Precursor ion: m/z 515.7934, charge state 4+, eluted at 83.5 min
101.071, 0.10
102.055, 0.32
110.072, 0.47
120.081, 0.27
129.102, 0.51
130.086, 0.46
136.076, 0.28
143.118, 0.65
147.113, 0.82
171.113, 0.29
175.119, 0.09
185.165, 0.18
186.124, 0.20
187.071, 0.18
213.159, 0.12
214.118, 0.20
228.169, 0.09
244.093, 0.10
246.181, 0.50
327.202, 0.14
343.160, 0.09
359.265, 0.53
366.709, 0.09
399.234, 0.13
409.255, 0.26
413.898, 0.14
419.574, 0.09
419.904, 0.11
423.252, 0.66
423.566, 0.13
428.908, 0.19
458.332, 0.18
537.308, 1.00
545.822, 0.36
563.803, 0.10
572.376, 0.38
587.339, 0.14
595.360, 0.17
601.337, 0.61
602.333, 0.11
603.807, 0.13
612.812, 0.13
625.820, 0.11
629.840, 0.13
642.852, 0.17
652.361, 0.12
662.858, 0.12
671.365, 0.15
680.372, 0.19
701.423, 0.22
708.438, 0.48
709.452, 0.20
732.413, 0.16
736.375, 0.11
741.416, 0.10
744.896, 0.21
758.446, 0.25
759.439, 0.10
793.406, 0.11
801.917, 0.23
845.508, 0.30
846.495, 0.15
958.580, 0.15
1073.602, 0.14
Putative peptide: LERPVIHIDQTGENVIVK, firm, 99%
Calculated monoisotopic mass: 2059.1426 Da | Mass error: +0.9 ppm | Matched intensity: 68% | Cleavages seen: 14 of 17 | Measured neutral mass: 2059.144 Da | Order not shown by the fragments: L1-R3, P4-V5
Ions assigned:
101.071 imm(Q)
102.055 imm(E)
110.072 imm(H)
129.102 y1-H2O
130.086 y1-NH3
147.113 y1
185.165 internal-VI-CO
186.124 internal-NV-CO
187.071 internal-GE
213.159 internal-VI
214.118 internal-NV
228.169 y2-H2O
244.093 internal-DQ
246.181 y2
327.202 internal-NVI
343.160 internal-ENV
359.265 y3
399.234 b3
423.252 b7 2+
458.332 y4
537.308 b9 2+
572.376 y5
595.360 b5
601.337 b10 2+
642.852 b11-H2O 2+
671.365 b12-H2O 2+
680.372 b12 2+
701.423 y6
708.438 b6
736.375 b13-NH3 2+
741.416 y7-NH3
744.896 b13 2+
758.446 y7
793.406 b14-NH3 2+
801.917 b14 2+
958.580 b8
1073.602 b9

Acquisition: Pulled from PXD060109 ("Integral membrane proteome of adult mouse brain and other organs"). Species sampled: Mus musculus. Sample conditions: genotype: wild type; material: skeletal muscle; extract: integral membrane fraction (carbonate-extracted); time: adult. Digestion enzyme: trypsin.